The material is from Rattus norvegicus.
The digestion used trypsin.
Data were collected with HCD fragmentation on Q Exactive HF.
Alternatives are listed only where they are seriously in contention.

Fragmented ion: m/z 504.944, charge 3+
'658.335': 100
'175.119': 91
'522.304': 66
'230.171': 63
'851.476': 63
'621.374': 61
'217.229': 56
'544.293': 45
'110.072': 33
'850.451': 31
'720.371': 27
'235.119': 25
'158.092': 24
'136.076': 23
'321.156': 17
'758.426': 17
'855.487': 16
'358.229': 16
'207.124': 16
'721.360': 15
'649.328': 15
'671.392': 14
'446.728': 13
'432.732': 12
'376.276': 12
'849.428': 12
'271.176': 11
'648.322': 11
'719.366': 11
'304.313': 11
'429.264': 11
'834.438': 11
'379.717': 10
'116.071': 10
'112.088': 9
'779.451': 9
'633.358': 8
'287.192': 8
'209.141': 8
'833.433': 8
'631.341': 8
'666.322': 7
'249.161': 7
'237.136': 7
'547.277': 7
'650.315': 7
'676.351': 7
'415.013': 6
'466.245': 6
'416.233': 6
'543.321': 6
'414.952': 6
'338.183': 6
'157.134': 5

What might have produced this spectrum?
[TMT6plex]-QADNPHVALYR
Estimated probability: 0.99

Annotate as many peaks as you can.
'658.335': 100 b4
'175.119': 91 y1
'522.304': 66 y4
'230.171': 63 cleaved tag
'851.476': 63 ?
'621.374': 61 y5
'217.229': 56 ?
'544.293': 45 b3
'110.072': 33 imm. H
'850.451': 31 ?
'720.371': 27 ?
'235.119': 25 internal-PH
'158.092': 24 y1-17
'136.076': 23 imm. Y
'321.156': 17 y2-17
'758.426': 17 y6
'855.487': 16 y7
'358.229': 16 b1
'207.124': 16 internal-PH-28
'721.360': 15 ?
'649.328': 15 ?
'671.392': 14 ?
'446.728': 13 b6^2+
'432.732': 12 ?
'376.276': 12 ?
'849.428': 12 ?
'271.176': 11 ?
'648.322': 11 ?
'719.366': 11 ?
'304.313': 11 ?
'429.264': 11 b2
'834.438': 11 ?
'379.717': 10 y6^2+
'116.071': 10 ?
'112.088': 9 imm. R-17
'779.451': 9 ?
'633.358': 8 ?
'287.192': 8 ?
'209.141': 8 internal-HV-28
'833.433': 8 ?
'631.341': 8 ?
'666.322': 7 ?
'249.161': 7 ?
'237.136': 7 internal-HV
'547.277': 7 ?
'650.315': 7 ?
'676.351': 7 ?
'415.013': 6 ?
'466.245': 6 ?
'416.233': 6 ?
'543.321': 6 ?
'414.952': 6 ?
'338.183': 6 y2
'157.134': 5 ?

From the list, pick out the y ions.
y1, y2, y4, y5, y6 and y7.

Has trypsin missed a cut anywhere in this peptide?
The peptide contains none.

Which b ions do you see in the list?
b1, b2, b3, b4 and b6.